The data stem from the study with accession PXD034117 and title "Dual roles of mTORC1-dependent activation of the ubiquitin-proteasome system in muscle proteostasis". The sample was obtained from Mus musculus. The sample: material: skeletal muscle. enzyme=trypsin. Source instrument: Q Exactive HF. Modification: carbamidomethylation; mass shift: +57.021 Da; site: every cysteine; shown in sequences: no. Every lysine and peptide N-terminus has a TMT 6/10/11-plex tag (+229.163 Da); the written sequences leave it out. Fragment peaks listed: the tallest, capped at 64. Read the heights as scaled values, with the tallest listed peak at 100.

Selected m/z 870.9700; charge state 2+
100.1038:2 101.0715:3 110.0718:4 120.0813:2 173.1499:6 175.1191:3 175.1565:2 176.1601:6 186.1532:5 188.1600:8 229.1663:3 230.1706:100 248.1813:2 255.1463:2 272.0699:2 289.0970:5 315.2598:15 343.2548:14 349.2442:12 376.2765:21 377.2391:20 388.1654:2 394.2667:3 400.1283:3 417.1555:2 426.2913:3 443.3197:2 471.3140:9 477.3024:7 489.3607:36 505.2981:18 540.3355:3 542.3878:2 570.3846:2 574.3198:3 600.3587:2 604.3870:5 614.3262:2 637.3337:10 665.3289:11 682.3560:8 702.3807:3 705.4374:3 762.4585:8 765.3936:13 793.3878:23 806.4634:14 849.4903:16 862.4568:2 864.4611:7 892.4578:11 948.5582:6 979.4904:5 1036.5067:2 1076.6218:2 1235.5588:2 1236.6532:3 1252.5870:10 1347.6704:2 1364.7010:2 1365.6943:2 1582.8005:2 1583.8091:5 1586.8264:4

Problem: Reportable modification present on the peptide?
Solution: No, there is none to report.

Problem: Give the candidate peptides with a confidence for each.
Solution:
1) FQCQVSGTDLK | strong, 90%

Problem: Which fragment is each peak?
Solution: Imm-Q at 101.0715; Imm-F at 120.0813; whole tag at 230.1706; QC internal at 289.0970; a1 at 349.2442; y1 at 376.2765; b1 at 377.2391; CQV internal at 388.1654; QCQ internal at 417.1555; a2 at 477.3024; y2 at 489.3607; b2 at 505.2981; y3 at 604.3870; a3 at 637.3337; b3 at 665.3289; y4 at 705.4374; y5 at 762.4585; a4 at 765.3936; b4 at 793.3878; y6 at 849.4903; p-NH3^2 at 862.4568; a5 at 864.4611; b5 at 892.4578; y7 at 948.5582; b6 at 979.4904; b7 at 1036.5067; y8 at 1076.6218; b9-NH3 at 1235.5588; y9 at 1236.6532; b9 at 1252.5870; b10-H2O at 1347.6704; y10 at 1364.7010; y10+i at 1365.6943